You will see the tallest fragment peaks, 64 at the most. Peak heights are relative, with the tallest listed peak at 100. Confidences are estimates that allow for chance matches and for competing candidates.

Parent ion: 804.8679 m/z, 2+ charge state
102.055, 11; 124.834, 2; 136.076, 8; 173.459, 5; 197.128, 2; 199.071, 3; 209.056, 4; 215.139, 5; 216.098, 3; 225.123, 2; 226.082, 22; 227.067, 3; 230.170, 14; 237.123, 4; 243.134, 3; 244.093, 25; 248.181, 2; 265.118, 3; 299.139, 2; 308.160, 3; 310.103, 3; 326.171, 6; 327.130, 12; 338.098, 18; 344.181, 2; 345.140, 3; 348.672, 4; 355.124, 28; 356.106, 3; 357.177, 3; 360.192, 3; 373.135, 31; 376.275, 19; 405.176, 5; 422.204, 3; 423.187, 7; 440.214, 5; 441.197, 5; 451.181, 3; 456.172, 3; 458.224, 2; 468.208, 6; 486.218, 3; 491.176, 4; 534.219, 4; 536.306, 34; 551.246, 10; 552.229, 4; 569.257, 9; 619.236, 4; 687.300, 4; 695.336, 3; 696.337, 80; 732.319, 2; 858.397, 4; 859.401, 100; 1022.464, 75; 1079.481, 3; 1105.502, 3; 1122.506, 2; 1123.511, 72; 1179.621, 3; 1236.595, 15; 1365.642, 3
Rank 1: ENELTYYC(cam)C(cam)K(tmt) - 0.99
Formula: C66[13C]4H106N15[15N]O23S2 | Monoisotopic mass: 1607.7163 Da | Intensity explained: 82% | Bond coverage: 8 of 9 | Observed mass: 1607.721 Da | Residues the ladder does not order: E1-N2
Marked peaks: y1+ at 376.28, y2+ at 536.31, y3+ at 696.34, y4+ at 859.40, y5+ at 1022.46, y6+ at 1123.51, y7+ at 1236.60, y8+ at 1365.64, b2+ at 244.09, b3+ at 373.14, b4+ at 486.22, y6-H2O+ at 1105.50, b2-H2O+ at 226.08, b2-NH3+ at 227.07, b3-H2O+ at 355.12, b3-NH3+ at 356.11, b4-H2O+ at 468.21, b5-H2O+ at 569.26, b6-H2O+ at 732.32, a1+ at 102.06, a2+ at 216.10, a3+ at 345.14, a4+ at 458.22, int(LT-H2O) at 197.13, int(LT) at 215.14, int(EL-H2O) at 225.12, int(TY-CO) at 237.12, int(EL) at 243.13, int(TY) at 265.12, int(ELT-H2O) at 326.17, int(ELT) at 344.18, int(NEL) at 357.18, imm. Y at 136.08, whole tag at 230.17

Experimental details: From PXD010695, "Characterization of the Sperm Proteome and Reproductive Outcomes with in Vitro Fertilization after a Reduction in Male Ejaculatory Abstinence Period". Species sampled: Homo sapiens. Conditions of this sample: material: sperm from semen; clinical group: normal. Enzymatic digestion was performed using trypsin. Which instrument and fragmentation? Orbitrap Fusion and HCD.